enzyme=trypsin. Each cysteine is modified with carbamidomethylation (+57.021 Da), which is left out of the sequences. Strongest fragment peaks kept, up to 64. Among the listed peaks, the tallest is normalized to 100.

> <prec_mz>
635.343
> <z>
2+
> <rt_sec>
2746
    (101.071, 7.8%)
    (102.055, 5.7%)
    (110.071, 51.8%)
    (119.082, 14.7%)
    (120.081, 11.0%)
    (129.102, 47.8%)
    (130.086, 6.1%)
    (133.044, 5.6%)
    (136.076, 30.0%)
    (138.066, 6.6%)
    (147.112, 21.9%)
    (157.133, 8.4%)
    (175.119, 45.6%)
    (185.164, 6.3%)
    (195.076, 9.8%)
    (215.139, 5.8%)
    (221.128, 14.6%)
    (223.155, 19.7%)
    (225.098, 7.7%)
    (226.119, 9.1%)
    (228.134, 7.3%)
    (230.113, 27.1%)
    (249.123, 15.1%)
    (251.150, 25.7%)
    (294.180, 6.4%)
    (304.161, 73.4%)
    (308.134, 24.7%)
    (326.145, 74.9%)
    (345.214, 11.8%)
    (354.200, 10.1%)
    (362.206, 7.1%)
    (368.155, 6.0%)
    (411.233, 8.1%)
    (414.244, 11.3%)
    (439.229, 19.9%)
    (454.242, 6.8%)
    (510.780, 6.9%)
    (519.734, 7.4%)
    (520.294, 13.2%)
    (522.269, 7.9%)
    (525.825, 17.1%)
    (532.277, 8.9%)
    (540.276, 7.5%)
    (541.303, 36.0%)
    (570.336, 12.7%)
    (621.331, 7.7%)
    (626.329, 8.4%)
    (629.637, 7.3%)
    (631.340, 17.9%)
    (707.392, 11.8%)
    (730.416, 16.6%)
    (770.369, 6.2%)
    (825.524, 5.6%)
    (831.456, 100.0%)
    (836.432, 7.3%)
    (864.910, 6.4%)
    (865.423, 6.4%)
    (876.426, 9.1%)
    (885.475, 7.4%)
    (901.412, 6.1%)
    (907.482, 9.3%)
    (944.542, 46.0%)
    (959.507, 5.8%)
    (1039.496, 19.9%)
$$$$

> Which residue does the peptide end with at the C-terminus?
R (arginine).

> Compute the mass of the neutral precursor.
Neutral mass: 1268.671 Da; formula: (m/z − 1.00728) × 2.

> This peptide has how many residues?
The peptide is 11 residues long.

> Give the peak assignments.
102.055: imm(E)
110.071: imm(H)
175.119: y1
215.139: IT internal
223.155: HI-CO internal
225.098: SH internal
251.150: HI internal
304.161: y2
308.134: b3-H2O
326.145: b3
411.233: a4
439.229: b4
522.269: b5-H2O
532.277: y4
540.276: b5
541.303: y9^2
621.331: b6-H2O
631.340: y5
730.416: y6
831.456: y7
944.542: y8

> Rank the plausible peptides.
TSHITVVLDER
Estimated probability: 99%

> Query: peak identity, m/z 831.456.
The peak at m/z 831.456 is the ion y7, which here means the last 7 residues (TVVLDER), charge 1+.

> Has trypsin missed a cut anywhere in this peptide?
None.

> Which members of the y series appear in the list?
y1, y2, y4, y5, y6, y7, y8 and y9.